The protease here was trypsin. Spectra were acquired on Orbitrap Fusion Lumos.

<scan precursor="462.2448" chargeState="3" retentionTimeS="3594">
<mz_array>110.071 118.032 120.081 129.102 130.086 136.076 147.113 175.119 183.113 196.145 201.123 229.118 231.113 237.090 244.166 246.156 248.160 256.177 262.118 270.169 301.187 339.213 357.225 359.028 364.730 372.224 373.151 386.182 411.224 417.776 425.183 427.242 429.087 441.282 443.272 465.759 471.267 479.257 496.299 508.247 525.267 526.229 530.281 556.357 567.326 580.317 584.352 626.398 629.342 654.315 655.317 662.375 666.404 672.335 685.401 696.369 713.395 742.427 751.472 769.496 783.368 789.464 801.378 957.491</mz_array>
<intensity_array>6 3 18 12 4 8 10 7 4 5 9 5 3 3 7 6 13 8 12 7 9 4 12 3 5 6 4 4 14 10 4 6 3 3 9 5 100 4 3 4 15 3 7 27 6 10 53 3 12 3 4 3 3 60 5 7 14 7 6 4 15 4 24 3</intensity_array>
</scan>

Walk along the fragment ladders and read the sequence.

With m/z 462.2448 and charge 3+, the precursor has a neutral mass of 1383.713 Da.

Starting from water plus a proton (19.018), the y series reads from the C-terminus:
y1 147.113: +128.095 = K
y2 248.160: +101.047 = T
y3 411.224: +163.064 = Y
y4 525.267: +114.043 = N
y5 672.335: +147.068 = F
y6 801.378: +129.043 = E
End of the y ladder to MH+: 583.34 = an unassigned stretch

b ladder, read from the N-terminal end, beginning with a proton (1.007):
b2 256.177: +255.170 = a gap that may be R + V (this step gives no order)
b3 357.225: +101.048 = T
b4 471.267: +114.042 = N
b5 584.352: +113.085 = L/I
b6 713.395: +129.043 = E

What the steps support is {255.170}TNLEFNYTK; they leave the rest open. L is written for L/I.

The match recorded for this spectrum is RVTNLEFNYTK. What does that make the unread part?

The gap of 255.170 is RV, calculated 255.170.
The peptide's calculated mass is 1383.715 Da.

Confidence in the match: firm
Fragment ions:
147.11	y1
248.16	y2
411.22	y3
525.27	y4
672.34	y5
801.38	y6
256.18	b2
357.23	b3
471.27	b4
584.35	b5
713.40	b6
129.10	y1-H2O
130.09	y1-NH3
783.37	y6-H2O
120.08	b2-NH3++
339.21	b3-H2O
567.33	b5-NH3
696.37	b6-NH3
443.27	a4
556.36	a5
685.40	a6
183.11	VT-H2O internal
201.12	VT internal
262.12	FN internal
425.18	FNY internal
526.23	FNYT internal
136.08	Imm-Y